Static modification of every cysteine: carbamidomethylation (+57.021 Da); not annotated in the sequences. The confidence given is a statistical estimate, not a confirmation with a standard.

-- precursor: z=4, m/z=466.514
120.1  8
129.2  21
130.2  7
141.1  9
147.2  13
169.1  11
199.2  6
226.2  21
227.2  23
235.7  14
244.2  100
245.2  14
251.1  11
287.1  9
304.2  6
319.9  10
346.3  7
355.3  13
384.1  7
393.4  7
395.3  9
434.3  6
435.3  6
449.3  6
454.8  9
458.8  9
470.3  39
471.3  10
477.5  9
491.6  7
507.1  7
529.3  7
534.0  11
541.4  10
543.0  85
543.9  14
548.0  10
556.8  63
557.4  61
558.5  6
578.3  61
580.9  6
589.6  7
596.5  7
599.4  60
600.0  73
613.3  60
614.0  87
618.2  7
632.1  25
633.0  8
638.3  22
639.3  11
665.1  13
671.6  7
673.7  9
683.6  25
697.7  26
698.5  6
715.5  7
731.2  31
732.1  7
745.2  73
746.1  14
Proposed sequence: MFRPVERPVIPAPEPK, 99%
Modifications: none
Calculated monoisotopic mass: 1862.0237 Da
Matched intensity: 41%
Bonds covered: 9 of 15
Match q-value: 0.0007
Protein: Translation initiation factor IF-2 (infB, A0ABU5LQR0)
Order not fixed by the main ion series: F2-R3, P4-R7, P8-V9, P13-E14
Assigned peaks: 147.2 -> y1, 244.2 -> y2, 470.3 -> y4, 235.7 -> y4(2+), 541.4 -> y5, 638.3 -> y6, 319.9 -> y6(2+), 578.3 -> y15(3+), 435.3 -> b3, 458.8 -> b7(2+), 556.8 -> b9(2+), 613.3 -> b10(2+), 697.7 -> b12(2+), 129.2 -> y1-H2O, 226.2 -> y2-H2O, 227.2 -> y2-NH3, 548.0 -> b9-H2O(2+), 251.1 -> a2, 120.1 -> imm(F), 471.3 -> y4 isotope, 639.3 -> y6 isotope

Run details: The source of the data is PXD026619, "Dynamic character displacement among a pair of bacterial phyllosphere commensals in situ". Species listed for the study: Rhizobium sp. Leaf68 and Sphingomonas sp. Leaf257. Digestion enzyme: trypsin. Measured on Orbitrap Fusion (HCD). Fragments were measured at unit resolution, so match them within 0.5 m/z.